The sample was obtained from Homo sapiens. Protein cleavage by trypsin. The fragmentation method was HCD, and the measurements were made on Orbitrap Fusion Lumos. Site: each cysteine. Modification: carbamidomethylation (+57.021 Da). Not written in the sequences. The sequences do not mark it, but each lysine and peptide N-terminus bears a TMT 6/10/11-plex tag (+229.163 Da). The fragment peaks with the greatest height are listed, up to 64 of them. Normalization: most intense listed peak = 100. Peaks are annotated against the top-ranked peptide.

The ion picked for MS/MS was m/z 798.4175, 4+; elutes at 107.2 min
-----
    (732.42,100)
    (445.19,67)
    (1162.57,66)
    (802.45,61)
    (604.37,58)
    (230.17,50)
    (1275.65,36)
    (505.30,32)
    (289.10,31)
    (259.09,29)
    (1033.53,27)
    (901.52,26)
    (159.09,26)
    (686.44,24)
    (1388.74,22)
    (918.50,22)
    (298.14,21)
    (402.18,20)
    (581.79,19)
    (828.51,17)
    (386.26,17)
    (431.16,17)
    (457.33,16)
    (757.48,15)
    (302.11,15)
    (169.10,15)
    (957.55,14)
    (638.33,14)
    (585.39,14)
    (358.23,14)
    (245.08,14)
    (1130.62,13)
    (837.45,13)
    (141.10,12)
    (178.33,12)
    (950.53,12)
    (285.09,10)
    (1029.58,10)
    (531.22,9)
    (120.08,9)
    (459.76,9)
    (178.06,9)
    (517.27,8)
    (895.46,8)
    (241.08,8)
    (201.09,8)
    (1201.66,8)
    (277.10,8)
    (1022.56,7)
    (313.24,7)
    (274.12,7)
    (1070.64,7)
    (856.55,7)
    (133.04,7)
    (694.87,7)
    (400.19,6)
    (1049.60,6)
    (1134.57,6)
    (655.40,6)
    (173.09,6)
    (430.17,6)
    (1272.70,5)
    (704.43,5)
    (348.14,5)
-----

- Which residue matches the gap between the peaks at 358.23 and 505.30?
  Gap: 147.07 | Match: phenylalanine (F) | Residue mass: 147.07

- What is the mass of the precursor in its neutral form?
  It is 3189.641 Da, since (m/z − 1.00728) × 4 gives that value.

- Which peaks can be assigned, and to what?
  277.10 y2, 348.14 y3, 445.19 y4, 802.45 y5, 901.52 y6, 1029.58 y7, 1130.62 y8, 1201.66 y9, 1272.70 y10, 358.23 b1, 505.30 b2, 604.37 b3, 732.42 b4, 918.50 b5, 1033.53 b6, 1162.57 b7, 1275.65 b8, 1388.74 b9, 259.09 y2-H2O, 704.43 a4, 1134.57 a7, 141.10 internal-PA-CO, 169.10 internal-PA, 173.09 internal-AT, 201.09 internal-EA, 245.08 internal-DE, 274.12 internal-LC, 289.10 internal-CQ, 298.14 internal-PAE, 302.11 internal-WD, 402.18 internal-LCQ, 430.17 internal-QWD, 431.16 internal-WDE, 457.33 internal-VK, 531.22 internal-CQLE, 585.39 internal-QVK, 655.40 internal-KPAE, 686.44 internal-TQVK, 120.08 imm(F), 133.04 imm(C(cam)), 159.09 imm(W), 230.17 whole tag

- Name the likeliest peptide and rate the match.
  QFVQWDELLCQLEAATQVKPAEE
Confidence: 0.99

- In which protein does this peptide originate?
  Dynactin subunit 3 (DCTN3, O75935), residues 164 to 186.